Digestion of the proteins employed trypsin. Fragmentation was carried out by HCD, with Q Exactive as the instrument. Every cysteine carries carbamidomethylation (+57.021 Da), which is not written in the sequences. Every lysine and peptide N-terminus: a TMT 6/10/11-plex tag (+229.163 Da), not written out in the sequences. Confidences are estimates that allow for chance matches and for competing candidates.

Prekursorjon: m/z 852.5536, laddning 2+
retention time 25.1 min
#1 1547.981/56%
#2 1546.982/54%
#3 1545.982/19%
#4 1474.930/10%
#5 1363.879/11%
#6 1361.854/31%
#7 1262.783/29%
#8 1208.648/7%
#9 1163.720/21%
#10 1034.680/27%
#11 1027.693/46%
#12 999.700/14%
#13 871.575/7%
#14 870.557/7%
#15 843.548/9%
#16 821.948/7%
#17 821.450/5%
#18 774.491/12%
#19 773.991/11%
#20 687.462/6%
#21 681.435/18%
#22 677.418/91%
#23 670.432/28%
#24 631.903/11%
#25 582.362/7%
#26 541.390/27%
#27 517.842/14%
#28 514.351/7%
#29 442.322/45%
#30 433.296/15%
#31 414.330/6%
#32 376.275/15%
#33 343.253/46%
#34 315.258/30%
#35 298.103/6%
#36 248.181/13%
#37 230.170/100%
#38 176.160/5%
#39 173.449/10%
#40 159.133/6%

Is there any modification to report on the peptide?
No modification to report.

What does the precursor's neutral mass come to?
In daltons, 1703.093, from (m/z − 1.00728) × 2.

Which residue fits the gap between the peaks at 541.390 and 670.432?
They sit 129.042 apart, and that matches glutamate (E) (residue mass 129.043).

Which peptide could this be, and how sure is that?
IVVEKPFGK, probability 99%

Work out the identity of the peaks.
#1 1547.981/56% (?)
#2 1546.982/54% (?)
#3 1545.982/19% (?)
#4 1474.930/10% (?)
#5 1363.879/11% (?)
#6 1361.854/31% (y8)
#7 1262.783/29% (y7)
#8 1208.648/7% (?)
#9 1163.720/21% (y6)
#10 1034.680/27% (y5)
#11 1027.693/46% (b5)
#12 999.700/14% (a5)
#13 871.575/7% (?)
#14 870.557/7% (?)
#15 843.548/9% (p-18(2+))
#16 821.948/7% (?)
#17 821.450/5% (?)
#18 774.491/12% (?)
#19 773.991/11% (?)
#20 687.462/6% (?)
#21 681.435/18% (y8(2+))
#22 677.418/91% (y4)
#23 670.432/28% (b4)
#24 631.903/11% (y7(2+))
#25 582.362/7% (y6(2+))
#26 541.390/27% (b3)
#27 517.842/14% (y5(2+))
#28 514.351/7% (b5(2+))
#29 442.322/45% (b2)
#30 433.296/15% (y2)
#31 414.330/6% (a2)
#32 376.275/15% (y1)
#33 343.253/46% (b1)
#34 315.258/30% (a1)
#35 298.103/6% (?)
#36 248.181/13% (?)
#37 230.170/100% (tag ion)
#38 176.160/5% (?)
#39 173.449/10% (?)
#40 159.133/6% (?)

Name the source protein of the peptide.
Glucose-6-phosphate 1-dehydrogenase 5, cytoplasmic (G6PD5, Q9LK23), residues 179 to 187; the same sequence is also encoded elsewhere (other genes: 4).